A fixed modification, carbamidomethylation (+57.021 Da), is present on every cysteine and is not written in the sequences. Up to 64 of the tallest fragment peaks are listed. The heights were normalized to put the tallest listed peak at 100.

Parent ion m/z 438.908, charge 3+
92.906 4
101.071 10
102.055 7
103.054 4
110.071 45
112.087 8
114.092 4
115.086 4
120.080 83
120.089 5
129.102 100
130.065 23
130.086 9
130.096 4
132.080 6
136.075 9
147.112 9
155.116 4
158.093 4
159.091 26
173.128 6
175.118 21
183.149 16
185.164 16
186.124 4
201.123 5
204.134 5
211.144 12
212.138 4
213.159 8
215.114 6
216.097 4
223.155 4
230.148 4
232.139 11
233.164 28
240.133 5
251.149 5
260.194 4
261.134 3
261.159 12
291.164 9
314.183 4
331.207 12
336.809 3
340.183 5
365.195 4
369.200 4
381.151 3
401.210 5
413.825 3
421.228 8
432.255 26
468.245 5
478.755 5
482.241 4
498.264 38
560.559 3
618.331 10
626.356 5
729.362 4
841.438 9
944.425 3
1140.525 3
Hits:
  TKPLEQWTVGR [0.99]
Molecular formula: C59H95N17O17; Theoretical neutral mass: 1313.7092 Da; Share of listed intensity explained: 22%; Bond coverage: 6 of 10; From protein: Putative Small-conductance mechanosensitive ion channel (NITMOv2_3885, A0A0K2GI23); Residues: 252-262; Protein's organism: Nitrospira moscoviensis; Neutral mass: 1313.702 Da; Order not shown by the fragments: T1-K2, P3-Q6
Explained peaks:
| m/z | ion |
|---|---|
| 175.118 | y1 +R |
| 232.139 | y2 +G |
| 331.207 | y3 +V |
| 432.255 | y4 +T |
| 618.331 | y5 +W |
| 230.148 | b2 +TK |
| 158.093 | y1-NH3 |
| 215.114 | y2-NH3 |
| 314.183 | y3-NH3 |
| 729.362 | y6-NH3 |
| 212.138 | b2-H2O |
| 101.071 | immonium Q |
| 102.055 | immonium E |
| 112.087 | immonium R-NH3 |
| 159.091 | immonium W |

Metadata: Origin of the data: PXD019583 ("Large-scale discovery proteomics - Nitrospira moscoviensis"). Derived from Nitrospira moscoviensis. Conditions of this sample: run type: fraction series; strain: M-1; genome: NZ_CP011801.1; material: cells; medium: NOB mineral salts medium with nitrite; setting: membrane bioreactor, steady state; extract: soluble protein fraction, high pH reversed-phase fractionated; fraction: high pH fraction 6. Enzyme used for proteolysis: trypsin. Spectrometer: Q Exactive.